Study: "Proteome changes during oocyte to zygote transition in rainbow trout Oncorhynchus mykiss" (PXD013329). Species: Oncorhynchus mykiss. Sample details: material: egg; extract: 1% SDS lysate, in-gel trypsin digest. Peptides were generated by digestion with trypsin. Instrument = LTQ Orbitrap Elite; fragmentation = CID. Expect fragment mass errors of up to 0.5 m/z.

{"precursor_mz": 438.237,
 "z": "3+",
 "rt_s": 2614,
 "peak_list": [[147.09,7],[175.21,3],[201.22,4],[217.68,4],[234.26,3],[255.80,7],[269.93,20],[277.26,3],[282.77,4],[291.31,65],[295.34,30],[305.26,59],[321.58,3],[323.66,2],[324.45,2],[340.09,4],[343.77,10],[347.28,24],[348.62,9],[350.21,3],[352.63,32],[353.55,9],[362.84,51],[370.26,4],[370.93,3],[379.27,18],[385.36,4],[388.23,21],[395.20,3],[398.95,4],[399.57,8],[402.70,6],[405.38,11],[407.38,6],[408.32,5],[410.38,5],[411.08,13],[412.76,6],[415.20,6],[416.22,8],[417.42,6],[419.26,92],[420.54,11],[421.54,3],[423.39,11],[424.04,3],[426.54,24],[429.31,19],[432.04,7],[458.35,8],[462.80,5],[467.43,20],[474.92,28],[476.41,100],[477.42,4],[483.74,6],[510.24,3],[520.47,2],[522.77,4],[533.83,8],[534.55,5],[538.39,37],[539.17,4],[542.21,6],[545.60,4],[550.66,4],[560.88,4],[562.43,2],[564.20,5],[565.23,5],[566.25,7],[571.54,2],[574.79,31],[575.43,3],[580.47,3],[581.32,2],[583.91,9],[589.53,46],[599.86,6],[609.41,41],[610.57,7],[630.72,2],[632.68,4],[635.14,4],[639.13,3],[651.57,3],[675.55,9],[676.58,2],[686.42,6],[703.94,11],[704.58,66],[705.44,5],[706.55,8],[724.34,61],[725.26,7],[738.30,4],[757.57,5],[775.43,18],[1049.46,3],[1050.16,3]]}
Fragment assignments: 147.09 = y1, 347.28 = y3, 476.41 = y4, 589.53 = y5, 295.34 = y5^2, 704.58 = y6, 352.63 = y6^2, 775.43 = y7, 388.23 = y7^2, 405.38 = y11^3, 467.43 = b4, 538.39 = b5, 269.93 = b5^2, 609.41 = b6, 305.26 = b6^2, 724.34 = b7, 362.84 = b7^2, 419.26 = b8^2, 583.91 = b11^2, 343.77 = y6-18^2, 379.27 = y7-18^2, 474.92 = b9-18^2, 477.42 = y4 iso1, 610.57 = b6 iso1, 705.44 = y6 iso1, 725.26 = b7 iso1
Proposed peptide: VHMVAADLETVK (very strong)
PTMs: none
Elemental formula: C57H97N15O18S
Monoisotopic mass: 1311.6857 Da
Share of listed intensity explained: 63%
Observed mass: 1311.689 Da
Termini: one end was not made by the enzyme
Stretches of unproven order: H2-V4, T10-V11